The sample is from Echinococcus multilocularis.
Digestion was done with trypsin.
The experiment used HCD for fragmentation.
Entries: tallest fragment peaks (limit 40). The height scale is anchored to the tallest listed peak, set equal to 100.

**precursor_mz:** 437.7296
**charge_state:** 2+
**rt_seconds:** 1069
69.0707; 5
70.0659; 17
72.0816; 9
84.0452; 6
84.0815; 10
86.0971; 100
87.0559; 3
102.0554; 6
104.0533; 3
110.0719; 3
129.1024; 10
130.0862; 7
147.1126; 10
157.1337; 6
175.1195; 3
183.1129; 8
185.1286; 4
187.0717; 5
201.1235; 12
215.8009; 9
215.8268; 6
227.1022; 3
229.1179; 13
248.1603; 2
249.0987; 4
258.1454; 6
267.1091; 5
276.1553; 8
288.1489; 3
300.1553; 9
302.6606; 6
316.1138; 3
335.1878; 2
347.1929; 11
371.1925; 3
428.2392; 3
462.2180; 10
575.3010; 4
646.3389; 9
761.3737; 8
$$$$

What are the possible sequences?
IDAIDAEK
Match probability: 0.99
Other candidates: none

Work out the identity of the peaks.
ion	m/z
y1 +K	147.11
y2 +E	276.16
y3 +A	347.19
y4 +D	462.22
y5 +I	575.30
y6 +A	646.34
y7 +D	761.37
b2 +ID	229.12
b3 +A	300.16
y1-H2O	129.10
y1-NH3	130.09
y2-H2O	258.15
a2	201.12
int. AI-CO	157.13
int. AI	185.13
int. DA	187.07
int. DAE	316.11
int. AIDA	371.19
Imm-E-H2O	84.05
Imm-K-NH3	84.08
Imm-L/I	86.10
Imm-E	102.06

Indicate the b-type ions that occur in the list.
b2 and b3.